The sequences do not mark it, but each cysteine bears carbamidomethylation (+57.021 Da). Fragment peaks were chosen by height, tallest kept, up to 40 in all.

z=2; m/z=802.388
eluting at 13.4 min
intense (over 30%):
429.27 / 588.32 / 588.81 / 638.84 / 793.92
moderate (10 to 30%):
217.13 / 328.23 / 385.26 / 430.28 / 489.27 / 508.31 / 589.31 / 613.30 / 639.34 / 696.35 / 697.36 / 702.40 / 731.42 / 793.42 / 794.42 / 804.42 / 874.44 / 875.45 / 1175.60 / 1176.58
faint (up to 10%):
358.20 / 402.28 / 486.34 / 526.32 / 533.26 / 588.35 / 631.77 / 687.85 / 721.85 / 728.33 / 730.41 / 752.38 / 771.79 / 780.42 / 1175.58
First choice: VIDTPGFGDNVNNNK - firm, 99%
Formula: C68H106N20O25
Bond coverage: 8 of 14
Marked peaks: 588.32 -> y5+ | 429.27 -> b4+ | 638.84 -> y12++ | 328.23 -> b3+ | 508.31 -> b5-H2O+ | 793.42 -> p-H2O++ | 430.28 -> b4+ 13C | 1175.60 -> y11+ | 874.44 -> y8+ | 1176.58 -> y11+ 13C | 702.40 -> y6+ | 696.35 -> y13++ | 489.27 -> y4+ | 730.41 -> b7+ | 526.32 -> b5+ | 358.20 -> y3-NH3+

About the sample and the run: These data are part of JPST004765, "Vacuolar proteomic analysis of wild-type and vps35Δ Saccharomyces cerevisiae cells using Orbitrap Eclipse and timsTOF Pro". The origin of the sample is Saccharomyces cerevisiae. Vacuoles isolated from stationary-phase yeast cells; label-free LC-MS/MS acquired on Orbitrap Eclipse and timsTOF Pro for cross-validation. Recorded for this sample: strain: BY4741; material: isolated vacuoles; genotype: wild type; time: stationary phase. The proteins had been digested by trypsin. The fragment scans are low resolution (about ±0.5 m/z).